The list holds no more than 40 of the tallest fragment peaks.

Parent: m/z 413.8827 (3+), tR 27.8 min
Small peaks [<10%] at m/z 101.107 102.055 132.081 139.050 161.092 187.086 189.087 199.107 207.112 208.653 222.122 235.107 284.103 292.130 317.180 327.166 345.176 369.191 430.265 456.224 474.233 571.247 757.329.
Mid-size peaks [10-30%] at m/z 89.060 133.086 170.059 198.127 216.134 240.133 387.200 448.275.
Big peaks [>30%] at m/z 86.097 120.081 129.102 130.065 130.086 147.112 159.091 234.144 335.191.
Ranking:
1) EKFSNWLTSK: 90%
Chemical formula: C57H86N14O17
Protein: Venom protein (A0A646QF75)
Precursor neutral mass: 1238.626 Da
Residues whose order the peaks leave open: E1-W6
Fragment matches:
immonium L/I 86.097
immonium K 101.107
a1+ 102.055
immonium F 120.081
y1-H2O+ 129.102
y1-NH3+ 130.086
y1+ 147.112
immonium W 159.091
int TS-CO 161.092
int TS 189.087
int FS-CO 207.112
y2-H2O+ 216.134
y2+ 234.144
int FS 235.107
b2-H2O+ 240.133
y3-H2O+ 317.180
y3+ 335.191
b3-H2O+ 387.200
y4-H2O+ 430.265
y4+ 448.275
b4-H2O+ 474.233

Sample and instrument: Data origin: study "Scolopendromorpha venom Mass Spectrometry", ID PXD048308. The enzyme used for digestion was trypsin. Instrument = Q Exactive HF.